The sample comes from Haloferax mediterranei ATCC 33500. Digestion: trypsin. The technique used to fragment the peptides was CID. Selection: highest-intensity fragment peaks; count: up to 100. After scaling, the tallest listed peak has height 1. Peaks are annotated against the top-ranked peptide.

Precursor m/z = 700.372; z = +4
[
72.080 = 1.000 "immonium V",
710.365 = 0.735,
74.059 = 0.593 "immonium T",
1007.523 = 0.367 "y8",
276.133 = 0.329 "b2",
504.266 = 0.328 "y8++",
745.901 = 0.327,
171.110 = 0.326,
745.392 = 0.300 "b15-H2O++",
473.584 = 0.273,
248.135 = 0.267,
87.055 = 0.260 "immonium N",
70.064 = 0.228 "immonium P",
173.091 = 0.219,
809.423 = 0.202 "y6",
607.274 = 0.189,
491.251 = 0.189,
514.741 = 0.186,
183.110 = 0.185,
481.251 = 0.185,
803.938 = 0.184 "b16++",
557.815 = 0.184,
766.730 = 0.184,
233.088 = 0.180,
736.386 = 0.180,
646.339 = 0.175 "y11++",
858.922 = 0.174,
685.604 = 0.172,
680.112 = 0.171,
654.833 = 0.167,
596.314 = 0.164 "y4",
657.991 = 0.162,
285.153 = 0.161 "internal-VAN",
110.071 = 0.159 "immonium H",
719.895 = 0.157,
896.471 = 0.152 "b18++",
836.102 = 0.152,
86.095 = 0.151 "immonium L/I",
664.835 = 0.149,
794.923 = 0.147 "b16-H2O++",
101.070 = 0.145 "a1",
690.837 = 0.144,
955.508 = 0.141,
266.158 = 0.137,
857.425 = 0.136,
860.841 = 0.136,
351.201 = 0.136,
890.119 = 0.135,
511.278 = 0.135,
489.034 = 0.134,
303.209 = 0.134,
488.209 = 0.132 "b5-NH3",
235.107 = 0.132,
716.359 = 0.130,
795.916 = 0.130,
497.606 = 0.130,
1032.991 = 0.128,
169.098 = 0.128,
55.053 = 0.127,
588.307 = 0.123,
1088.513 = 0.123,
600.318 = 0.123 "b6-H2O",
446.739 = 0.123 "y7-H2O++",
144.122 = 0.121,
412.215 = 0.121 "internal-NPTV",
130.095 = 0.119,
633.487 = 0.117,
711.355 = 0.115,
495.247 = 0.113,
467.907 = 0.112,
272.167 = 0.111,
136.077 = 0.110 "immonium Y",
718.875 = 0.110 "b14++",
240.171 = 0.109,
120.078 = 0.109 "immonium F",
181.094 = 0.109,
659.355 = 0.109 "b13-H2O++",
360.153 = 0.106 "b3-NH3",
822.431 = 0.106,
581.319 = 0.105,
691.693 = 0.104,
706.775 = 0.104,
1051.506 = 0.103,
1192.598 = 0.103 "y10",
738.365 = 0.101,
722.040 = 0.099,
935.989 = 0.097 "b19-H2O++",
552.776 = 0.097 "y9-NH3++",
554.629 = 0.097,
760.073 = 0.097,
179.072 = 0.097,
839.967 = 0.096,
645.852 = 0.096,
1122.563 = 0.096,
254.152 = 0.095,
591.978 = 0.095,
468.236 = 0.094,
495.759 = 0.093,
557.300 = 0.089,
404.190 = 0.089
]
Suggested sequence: QFTAGILEHAPAVTAVANPTVNSYK[+43.0058]R (40%)
Measured neutral mass: 2797.459 Da